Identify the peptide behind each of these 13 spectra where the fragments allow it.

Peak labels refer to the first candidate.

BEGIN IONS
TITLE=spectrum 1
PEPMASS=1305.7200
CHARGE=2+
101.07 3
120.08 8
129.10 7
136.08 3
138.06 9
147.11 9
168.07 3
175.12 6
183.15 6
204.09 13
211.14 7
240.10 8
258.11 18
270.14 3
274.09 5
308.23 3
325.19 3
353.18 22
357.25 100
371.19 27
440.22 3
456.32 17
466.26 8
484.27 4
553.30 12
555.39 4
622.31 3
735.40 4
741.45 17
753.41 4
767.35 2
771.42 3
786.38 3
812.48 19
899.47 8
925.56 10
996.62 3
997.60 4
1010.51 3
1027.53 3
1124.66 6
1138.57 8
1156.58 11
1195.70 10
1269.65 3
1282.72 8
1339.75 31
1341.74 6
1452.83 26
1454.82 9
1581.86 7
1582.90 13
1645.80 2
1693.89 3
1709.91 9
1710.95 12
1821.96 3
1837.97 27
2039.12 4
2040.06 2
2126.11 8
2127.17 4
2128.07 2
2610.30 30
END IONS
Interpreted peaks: 147.11 = y1, 357.25 = y3, 456.32 = y4, 555.39 = y5, 741.45 = y7, 812.48 = y8, 925.56 = y9, 996.62 = y10, 1124.66 = y11, 1195.70 = y12, 1282.72 = y13, 1339.75 = y14, 1452.83 = y15, 1581.86 = y16, 1837.97 = y18, 258.11 = b2, 371.19 = b3, 484.27 = b4, 771.42 = b7, 899.47 = b8, 1027.53 = b9, 1156.58 = b10, 1269.65 = b11, 129.10 = y1-H2O, 240.10 = b2-H2O, 353.18 = b3-H2O, 466.26 = b4-H2O, 553.30 = b5-H2O, 753.41 = b7-H2O, 1010.51 = b9-NH3, 1138.57 = b10-H2O, 183.15 = int PL-CO, 211.14 = int PL, 101.07 = immonium Q
Rank 1: EQLLSSLQQELGSAQALAGEVVPLK selected as M+2 (prob. 99%)
Chemical formula: C114H194N30O39
Precursor neutral mass: 2609.425 Da (M+2 peak)

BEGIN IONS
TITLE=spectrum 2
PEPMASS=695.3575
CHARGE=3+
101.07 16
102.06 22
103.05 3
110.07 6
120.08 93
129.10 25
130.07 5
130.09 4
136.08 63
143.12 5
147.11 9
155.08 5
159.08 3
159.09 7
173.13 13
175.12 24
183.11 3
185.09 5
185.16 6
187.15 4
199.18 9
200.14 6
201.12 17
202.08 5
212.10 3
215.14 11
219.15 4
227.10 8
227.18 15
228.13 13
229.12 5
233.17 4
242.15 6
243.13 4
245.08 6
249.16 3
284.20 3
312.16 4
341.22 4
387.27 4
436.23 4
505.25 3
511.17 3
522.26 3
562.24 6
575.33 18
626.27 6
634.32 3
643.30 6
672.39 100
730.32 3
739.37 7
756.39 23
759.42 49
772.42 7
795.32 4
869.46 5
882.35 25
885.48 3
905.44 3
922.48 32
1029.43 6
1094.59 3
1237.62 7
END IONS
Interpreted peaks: 175.12 = y1, 436.23 = y3, 795.32 = y6, 882.35 = y7, 1029.43 = y8, 227.18 = b2, 199.18 = a2, 341.22 = int LVQ, 101.07 = immonium Q, 102.06 = immonium E, 120.08 = immonium F
Rank 1: LLVQLFPELFSDDEFNR selected as M+2 (prob. 55%); alternatively another sequence or form (prob. 45%)
Precursor neutral mass: 2083.051 Da (M+2 peak)

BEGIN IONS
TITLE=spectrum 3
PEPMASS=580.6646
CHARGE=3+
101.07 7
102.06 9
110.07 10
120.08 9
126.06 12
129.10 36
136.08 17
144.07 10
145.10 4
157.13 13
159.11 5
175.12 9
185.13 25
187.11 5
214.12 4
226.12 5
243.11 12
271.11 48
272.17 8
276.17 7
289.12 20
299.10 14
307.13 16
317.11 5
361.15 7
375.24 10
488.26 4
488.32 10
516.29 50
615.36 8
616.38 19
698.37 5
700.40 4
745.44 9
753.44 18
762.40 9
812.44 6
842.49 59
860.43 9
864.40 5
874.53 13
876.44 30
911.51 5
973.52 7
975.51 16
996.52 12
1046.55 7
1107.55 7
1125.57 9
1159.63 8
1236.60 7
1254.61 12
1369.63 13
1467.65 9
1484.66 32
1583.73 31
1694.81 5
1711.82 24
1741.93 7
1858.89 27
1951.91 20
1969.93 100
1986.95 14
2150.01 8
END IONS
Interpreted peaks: 185.13 = y1, 745.44 = y6, 842.49 = y7, 226.12 = b3-H2O, 145.10 = a2, 101.07 = immonium Q, 110.07 = immonium H
Rank 1: ATAAALQSALPPINVHR[Label:13C(6)15N(4)] (prob. 55%); alternatively another sequence or form (prob. 45%)
Precursor neutral mass: 1738.972 Da

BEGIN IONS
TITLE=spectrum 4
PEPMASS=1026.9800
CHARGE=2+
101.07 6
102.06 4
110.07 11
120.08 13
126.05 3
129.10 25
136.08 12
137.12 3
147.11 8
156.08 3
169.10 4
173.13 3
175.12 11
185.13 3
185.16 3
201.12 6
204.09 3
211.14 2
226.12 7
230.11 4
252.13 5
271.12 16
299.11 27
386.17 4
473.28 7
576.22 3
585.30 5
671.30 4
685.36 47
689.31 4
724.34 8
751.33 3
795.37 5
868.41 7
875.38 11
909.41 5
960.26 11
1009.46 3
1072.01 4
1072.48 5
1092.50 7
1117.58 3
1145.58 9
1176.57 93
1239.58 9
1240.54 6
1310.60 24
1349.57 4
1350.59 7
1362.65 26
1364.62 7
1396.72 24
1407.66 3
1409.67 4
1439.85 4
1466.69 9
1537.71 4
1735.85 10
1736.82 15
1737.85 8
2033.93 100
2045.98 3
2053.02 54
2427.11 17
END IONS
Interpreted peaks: 175.12 = y1, 751.33 = y6, 909.41 = y8, 1176.57 = y11, 1362.65 = y12, 576.22 = b7, 689.31 = b8, 875.38 = b9, 386.17 = b5-H2O, 671.30 = b8-H2O, 230.11 = int SAA, 136.08 = immonium Y
Rank 1: SSAASGDIWPGLSAYDNSPR selected as M+2 (prob. 85%); alternatively another sequence or form (prob. 15%)
Chemical formula: C88H131N25O32
Protein: BCL2 associated transcription factor 1 (BCLAF1, A0A1D5PC74)
Precursor neutral mass: 2051.945 Da (M+2 peak)

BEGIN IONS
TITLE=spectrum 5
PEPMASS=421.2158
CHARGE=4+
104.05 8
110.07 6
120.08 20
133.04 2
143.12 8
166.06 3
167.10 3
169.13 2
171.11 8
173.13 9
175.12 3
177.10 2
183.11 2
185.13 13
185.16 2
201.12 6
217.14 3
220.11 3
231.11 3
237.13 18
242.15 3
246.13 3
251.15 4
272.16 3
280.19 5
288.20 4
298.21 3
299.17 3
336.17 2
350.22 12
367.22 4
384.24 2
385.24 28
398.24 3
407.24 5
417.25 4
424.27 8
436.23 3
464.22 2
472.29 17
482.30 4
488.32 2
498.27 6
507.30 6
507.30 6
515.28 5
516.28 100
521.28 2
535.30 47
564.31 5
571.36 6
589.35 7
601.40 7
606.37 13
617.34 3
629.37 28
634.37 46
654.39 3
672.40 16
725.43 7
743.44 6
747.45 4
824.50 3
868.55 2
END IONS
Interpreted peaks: 185.13 = y1, 272.16 = y2, 385.24 = y3, 482.30 = y4, 868.55 = y7, 104.05 = immonium M, 110.07 = immonium H, 120.08 = immonium F, 133.04 = immonium C(cam)
Rank 1: GGFC[Carbamidomethyl]NFMHLK[Label:13C(6)15N(2)]PISR[Label:13C(6)15N(4)] (prob. 35%); alternatively another sequence or form (prob. 65%)
Precursor neutral mass: 1680.834 Da

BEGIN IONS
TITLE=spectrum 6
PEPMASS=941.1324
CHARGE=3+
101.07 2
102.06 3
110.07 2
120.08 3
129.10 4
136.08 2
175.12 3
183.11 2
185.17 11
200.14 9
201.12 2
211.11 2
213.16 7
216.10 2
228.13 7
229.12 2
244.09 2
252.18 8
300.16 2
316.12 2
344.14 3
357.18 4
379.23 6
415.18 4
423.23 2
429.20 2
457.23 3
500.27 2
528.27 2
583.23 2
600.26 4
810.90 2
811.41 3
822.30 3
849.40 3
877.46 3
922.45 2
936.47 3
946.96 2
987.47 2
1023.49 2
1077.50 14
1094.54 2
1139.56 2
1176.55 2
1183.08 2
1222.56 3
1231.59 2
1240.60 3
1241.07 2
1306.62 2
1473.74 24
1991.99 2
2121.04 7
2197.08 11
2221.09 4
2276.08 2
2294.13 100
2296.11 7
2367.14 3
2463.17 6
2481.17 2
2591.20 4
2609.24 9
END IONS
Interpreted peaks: 379.23 = y3, 922.45 = y8, 1023.49 = y9, 1094.54 = y10, 1231.59 = y11, 936.47 = y17++, 2197.08 = y20, 2294.13 = y21, 1183.08 = y22++, 1240.60 = y23++, 2609.24 = y24, 213.16 = b2, 457.23 = b4, 528.27 = b5, 1077.50 = y10-NH3, 2463.17 = y23-NH3, 2591.20 = y24-H2O, 2296.11 = b22-H2O, 185.17 = a2, 500.27 = a5, 201.12 = int VE-CO, 211.11 = int VE-H2O, 229.12 = int VE, 316.12 = int EDA, 344.14 = int VED, 357.18 = int DLQ, 415.18 = int VEDA, 423.23 = int PPID, 101.07 = immonium Q, 102.06 = immonium E, 110.07 = immonium H
Rank 1: IVEDAPPIDLQAEAQHATGEVEEPPR[Label:13C(6)15N(4)] (prob. 90%)
Chemical formula: C115[13C]6H191N29[15N]4O44
Precursor neutral mass: 2820.375 Da

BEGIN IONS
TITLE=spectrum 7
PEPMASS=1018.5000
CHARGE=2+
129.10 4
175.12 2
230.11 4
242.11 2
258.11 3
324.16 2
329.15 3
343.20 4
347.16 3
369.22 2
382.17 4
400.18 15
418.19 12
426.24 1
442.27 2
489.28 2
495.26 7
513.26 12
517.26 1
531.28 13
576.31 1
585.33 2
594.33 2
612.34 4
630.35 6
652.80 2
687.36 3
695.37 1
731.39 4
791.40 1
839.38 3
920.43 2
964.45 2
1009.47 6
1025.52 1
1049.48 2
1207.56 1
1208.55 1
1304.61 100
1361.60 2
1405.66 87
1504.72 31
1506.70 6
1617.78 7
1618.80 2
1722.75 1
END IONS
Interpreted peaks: 175.12 = y1, 489.28 = y4, 576.31 = y5, 791.40 = y7, 920.43 = y8, 1049.48 = y9, 1207.56 = y11, 1304.61 = y12, 652.80 = y12++, 1405.66 = y13, 1504.72 = y14, 347.16 = b4, 418.19 = b5, 531.28 = b6, 630.35 = b7, 731.39 = b8, 258.11 = b3-H2O, 329.15 = b4-H2O, 400.18 = b5-H2O, 513.26 = b6-H2O, 612.34 = b7-H2O, 230.11 = int SAA, 343.20 = int SAAL
Rank 1: STSAALVTPSAEEQSSTVNR selected as M+1 (prob. 99%)
Chemical formula: C82H139N25O35
Precursor neutral mass: 2034.985 Da (M+1 peak)

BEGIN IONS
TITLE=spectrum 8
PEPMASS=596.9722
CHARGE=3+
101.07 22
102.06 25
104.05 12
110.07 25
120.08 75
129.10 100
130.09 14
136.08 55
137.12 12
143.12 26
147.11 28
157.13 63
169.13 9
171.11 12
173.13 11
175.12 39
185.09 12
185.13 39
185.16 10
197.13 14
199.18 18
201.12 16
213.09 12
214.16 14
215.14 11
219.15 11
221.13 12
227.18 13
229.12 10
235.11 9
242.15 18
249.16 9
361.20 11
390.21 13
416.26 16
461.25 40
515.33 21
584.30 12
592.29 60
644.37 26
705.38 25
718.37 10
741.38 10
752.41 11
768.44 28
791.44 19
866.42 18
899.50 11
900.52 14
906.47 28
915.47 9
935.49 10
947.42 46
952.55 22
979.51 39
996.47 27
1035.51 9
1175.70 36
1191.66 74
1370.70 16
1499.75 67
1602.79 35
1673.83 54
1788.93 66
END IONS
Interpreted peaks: 175.12 = y1, 416.26 = y3, 515.33 = y4, 644.37 = y5, 791.44 = y6, 906.47 = y7, 1035.51 = y8, 1602.79 = y13, 1673.83 = y14, 185.13 = b2, 752.41 = b7, 996.47 = b9, 157.13 = a2, 101.07 = immonium Q, 102.06 = immonium E, 120.08 = immonium F
Rank 1: IAARDPQEDFEVLQR selected as M+2 (prob. 90%)
Chemical formula: C77H123N23O26
Protein: Mitogen-activated protein kinase kinase kinase kinase (LOC107055388, A0A8V0Y9Q1)
Precursor neutral mass: 1787.895 Da (M+2 peak)

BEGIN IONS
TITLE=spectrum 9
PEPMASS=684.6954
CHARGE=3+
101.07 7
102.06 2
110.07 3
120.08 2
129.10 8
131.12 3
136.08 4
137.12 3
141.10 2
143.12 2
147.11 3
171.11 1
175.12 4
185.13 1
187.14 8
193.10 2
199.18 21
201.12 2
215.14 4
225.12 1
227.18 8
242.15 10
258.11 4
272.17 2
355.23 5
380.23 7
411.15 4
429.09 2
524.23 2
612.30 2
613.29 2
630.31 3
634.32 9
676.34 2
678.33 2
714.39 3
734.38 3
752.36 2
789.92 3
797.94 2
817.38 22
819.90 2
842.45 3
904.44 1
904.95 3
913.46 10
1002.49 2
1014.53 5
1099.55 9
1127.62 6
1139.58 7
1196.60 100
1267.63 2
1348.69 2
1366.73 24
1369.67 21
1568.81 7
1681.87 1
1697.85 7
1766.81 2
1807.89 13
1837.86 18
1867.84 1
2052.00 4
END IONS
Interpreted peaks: 175.12 = y1, 817.38 = y7, 1002.49 = y8, 1099.55 = y9, 1196.60 = y10, 1267.63 = y11, 634.32 = y11++, 734.38 = y13++, 1568.81 = y14, 1697.85 = y15, 913.46 = y16++, 227.18 = b2, 355.23 = b3, 1807.89 = y16-H2O, 904.95 = y16-NH3++, 199.18 = a2, 185.13 = int LA, 201.12 = int SL, 242.15 = int IQ, 258.11 = int QE, 380.23 = int PPK[Carbamidomethyl], 101.07 = immonium Q, 102.06 = immonium E
Rank 1: IIQETSLAPPK[Carbamidomethyl]PSENNTR (prob. 75%); alternatively another sequence or form (prob. 25%)
Precursor neutral mass: 2051.064 Da

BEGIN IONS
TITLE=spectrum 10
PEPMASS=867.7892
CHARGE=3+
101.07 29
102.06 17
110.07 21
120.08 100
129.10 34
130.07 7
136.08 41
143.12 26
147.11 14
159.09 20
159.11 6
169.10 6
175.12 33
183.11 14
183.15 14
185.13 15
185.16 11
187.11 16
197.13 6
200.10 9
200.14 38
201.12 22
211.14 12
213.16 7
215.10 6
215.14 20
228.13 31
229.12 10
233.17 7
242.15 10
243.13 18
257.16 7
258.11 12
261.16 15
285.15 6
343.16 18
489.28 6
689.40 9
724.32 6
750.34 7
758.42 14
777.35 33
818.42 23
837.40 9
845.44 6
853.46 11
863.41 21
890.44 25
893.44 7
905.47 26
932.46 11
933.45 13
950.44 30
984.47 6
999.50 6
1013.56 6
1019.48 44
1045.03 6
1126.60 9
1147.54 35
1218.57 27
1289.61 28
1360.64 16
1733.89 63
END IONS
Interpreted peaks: 175.12 = y1, 777.35 = y6, 890.44 = y7, 1019.48 = y8, 1147.54 = y9, 1218.57 = y10, 1289.61 = y11, 1360.64 = y12, 187.11 = b2, 169.10 = b2-H2O, 159.11 = a2, 285.15 = int LGN, 101.07 = immonium Q, 102.06 = immonium E, 159.09 = immonium W
Rank 1: SVKLEWVLGNIAAAQELC[Carbamidomethyl]EEALR selected as M+2 (prob. 70%); alternatively SVKLEWVLGN[Deamidated]IAAAQELC[Carbamidomethyl]EEALR selected as M+1 (prob. 20%)
Protein: Pre-mRNA-processing factor 6 (PRPF6, A0A8V0ZIL6)
Precursor neutral mass: 2600.346 Da (M+2 peak)

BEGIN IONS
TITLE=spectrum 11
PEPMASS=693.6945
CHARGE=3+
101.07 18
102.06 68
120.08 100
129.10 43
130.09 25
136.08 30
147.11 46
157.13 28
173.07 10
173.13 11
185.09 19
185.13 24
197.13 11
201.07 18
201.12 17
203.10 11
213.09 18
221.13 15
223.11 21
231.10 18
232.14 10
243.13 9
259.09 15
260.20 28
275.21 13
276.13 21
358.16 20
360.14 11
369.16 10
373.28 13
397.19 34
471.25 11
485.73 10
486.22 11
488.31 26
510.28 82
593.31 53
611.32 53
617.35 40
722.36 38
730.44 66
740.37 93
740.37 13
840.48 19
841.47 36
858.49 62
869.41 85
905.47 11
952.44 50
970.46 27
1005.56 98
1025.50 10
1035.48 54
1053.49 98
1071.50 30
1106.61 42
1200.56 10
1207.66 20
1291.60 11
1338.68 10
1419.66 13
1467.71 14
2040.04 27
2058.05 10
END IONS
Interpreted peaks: 147.11 = y1, 260.20 = y2, 373.28 = y3, 488.31 = y4, 617.35 = y5, 730.44 = y6, 858.49 = y7, 1005.56 = y8, 1106.61 = y9, 1207.66 = y10, 129.10 = y1-H2O, 130.09 = y1-NH3, 840.48 = y7-H2O, 841.47 = y7-NH3, 358.16 = int LED, 360.14 = int TEE, 471.25 = int LEDI, 486.22 = int QLED, 101.07 = immonium Q, 102.06 = immonium E, 120.08 = immonium F
Rank 1: MAPVITEETTFQLEDIIK selected as M+1 (prob. 99%)
Chemical formula: C93H152N20O31S
Protein: U3 small nucleolar ribonucleoprotein protein MPP10 (MPHOSPH10, A0A8V0ZUM7)
Precursor neutral mass: 2078.062 Da (M+1 peak)

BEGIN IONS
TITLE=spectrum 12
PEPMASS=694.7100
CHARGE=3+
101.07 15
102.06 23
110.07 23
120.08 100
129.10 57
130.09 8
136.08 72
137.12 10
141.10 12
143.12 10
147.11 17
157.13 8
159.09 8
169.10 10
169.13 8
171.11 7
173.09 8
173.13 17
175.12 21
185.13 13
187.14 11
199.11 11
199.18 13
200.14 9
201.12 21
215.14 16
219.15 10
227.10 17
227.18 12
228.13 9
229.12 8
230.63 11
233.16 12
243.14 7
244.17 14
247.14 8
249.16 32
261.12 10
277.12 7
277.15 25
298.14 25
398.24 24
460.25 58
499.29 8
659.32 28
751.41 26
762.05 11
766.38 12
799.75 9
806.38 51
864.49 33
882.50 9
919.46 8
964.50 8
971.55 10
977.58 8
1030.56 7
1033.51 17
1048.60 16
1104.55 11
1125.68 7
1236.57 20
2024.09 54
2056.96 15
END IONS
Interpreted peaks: 147.11 = y1, 244.17 = y2, 398.24 = y4, 499.29 = y5, 659.32 = y6, 806.38 = y7, 919.46 = y8, 1033.51 = y9, 1104.55 = y10, 201.12 = b2, 751.41 = b8, 864.49 = b9, 977.58 = b10, 1048.60 = b11, 129.10 = y1-H2O, 130.09 = y1-NH3, 173.13 = a2, 110.07 = immonium H, 120.08 = immonium F
Rank 1: VTATHAAVLLANLFC[Carbamidomethyl]TPGPK selected as M+1 (prob. 99%)
Chemical formula: C94H153N25O26S
Precursor neutral mass: 2081.108 Da (M+1 peak)

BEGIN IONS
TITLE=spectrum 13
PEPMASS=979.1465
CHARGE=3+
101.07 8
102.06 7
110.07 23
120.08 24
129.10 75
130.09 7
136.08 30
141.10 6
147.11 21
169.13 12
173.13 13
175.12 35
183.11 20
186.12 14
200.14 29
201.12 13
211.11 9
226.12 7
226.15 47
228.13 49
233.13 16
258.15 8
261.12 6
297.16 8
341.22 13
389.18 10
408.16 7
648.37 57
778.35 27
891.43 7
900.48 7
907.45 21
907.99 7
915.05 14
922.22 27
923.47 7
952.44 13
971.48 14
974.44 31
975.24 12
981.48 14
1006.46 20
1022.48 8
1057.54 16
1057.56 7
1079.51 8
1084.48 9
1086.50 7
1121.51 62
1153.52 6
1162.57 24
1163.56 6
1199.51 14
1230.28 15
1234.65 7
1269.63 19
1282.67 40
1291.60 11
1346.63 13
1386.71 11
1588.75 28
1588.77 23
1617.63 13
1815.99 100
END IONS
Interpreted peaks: 175.12 = y1, 778.35 = y7, 891.43 = y8, 1006.46 = y9, 1162.57 = y11, 1291.60 = y12, 1588.77 = y15, 907.45 = y17++, 186.12 = b2, 974.44 = b9, 1121.51 = b10, 1346.63 = b12, 1022.48 = b19++, 1079.51 = y20-NH3++, 297.16 = b3-H2O, 102.06 = immonium E, 120.08 = immonium F
Rank 1: GKEDSKDDVFPKPSIEGVDITAAMNDR selected as M+1 (prob. 90%)
Chemical formula: C124H200N34O46S
Protein: SON DNA and RNA binding protein (SON, A0A8V0YE42)
Precursor neutral mass: 2934.418 Da (M+1 peak)

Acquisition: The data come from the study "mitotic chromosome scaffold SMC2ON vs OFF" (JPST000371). organism=Gallus gallus. The study compares the protein composition of mitotic chromosome scaffolds from chicken cells with the condensin subunit SMC2 switched on or off. It uses SILAC labelling so that both conditions are mixed and quantified within the same runs. Protein cleavage by trypsin. Acquisition instrument: LTQ Orbitrap Velos.